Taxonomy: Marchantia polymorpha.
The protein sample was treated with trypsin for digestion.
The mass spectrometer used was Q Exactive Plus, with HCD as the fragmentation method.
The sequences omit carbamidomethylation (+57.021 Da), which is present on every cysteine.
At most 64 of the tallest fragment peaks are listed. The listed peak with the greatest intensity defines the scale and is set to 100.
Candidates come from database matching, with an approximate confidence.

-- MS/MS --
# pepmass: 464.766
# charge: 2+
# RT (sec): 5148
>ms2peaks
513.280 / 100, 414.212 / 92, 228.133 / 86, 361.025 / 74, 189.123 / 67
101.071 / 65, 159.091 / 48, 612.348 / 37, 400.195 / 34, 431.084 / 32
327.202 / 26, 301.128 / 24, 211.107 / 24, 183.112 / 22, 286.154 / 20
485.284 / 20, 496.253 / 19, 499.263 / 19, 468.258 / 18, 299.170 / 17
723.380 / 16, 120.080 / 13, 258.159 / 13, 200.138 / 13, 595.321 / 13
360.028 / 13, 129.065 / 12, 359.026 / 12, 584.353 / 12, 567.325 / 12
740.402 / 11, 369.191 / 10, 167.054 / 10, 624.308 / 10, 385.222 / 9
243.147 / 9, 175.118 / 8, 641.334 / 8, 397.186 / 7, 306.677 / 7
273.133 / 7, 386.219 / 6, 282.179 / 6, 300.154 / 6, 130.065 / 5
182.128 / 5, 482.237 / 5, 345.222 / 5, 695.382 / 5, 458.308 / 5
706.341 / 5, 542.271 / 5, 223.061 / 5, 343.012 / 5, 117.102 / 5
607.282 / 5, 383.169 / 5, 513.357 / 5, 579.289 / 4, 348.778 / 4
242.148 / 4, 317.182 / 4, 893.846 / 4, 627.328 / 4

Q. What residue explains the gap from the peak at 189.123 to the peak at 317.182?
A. The gap is 128.059, which matches glutamine (Q), residue mass 128.059.

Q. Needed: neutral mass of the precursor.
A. 927.517 Da, the result of (m/z minus 1.00728) times 2.

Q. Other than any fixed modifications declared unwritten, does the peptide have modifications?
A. No, none to report.

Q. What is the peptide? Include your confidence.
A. LNWVVQVA (0.99)

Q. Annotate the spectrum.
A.
* 101.071 = immonium Q
* 159.091 = immonium W
* 189.123 = y2
* 200.138 = a2
* 211.107 = b2-NH3
* 228.133 = b2
* 258.159 = internal WV-CO
* 273.133 = internal NW-CO
* 286.154 = internal WV
* 299.170 = y3-H2O
* 300.154 = y3-NH3
* 301.128 = internal NW
* 317.182 = y3
* 327.202 = internal VVQ
* 385.222 = internal WVV
* 386.219 = a3
* 397.186 = b3-NH3
* 400.195 = internal NWV
* 414.212 = b3
* 485.284 = a4
* 496.253 = b4-NH3
* 499.263 = internal NWVV
* 513.280 = b4
* 584.353 = a5
* 595.321 = b5-NH3
* 612.348 = b5
* 723.380 = b6-NH3
* 740.402 = b6

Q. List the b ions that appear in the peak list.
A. b2, b3, b4, b5 and b6.

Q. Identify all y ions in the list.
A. y2 and y3.

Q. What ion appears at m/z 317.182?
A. Ion: y3. m/z: 317.182. Corresponds to the last 3 residues (QVA), charge 1+.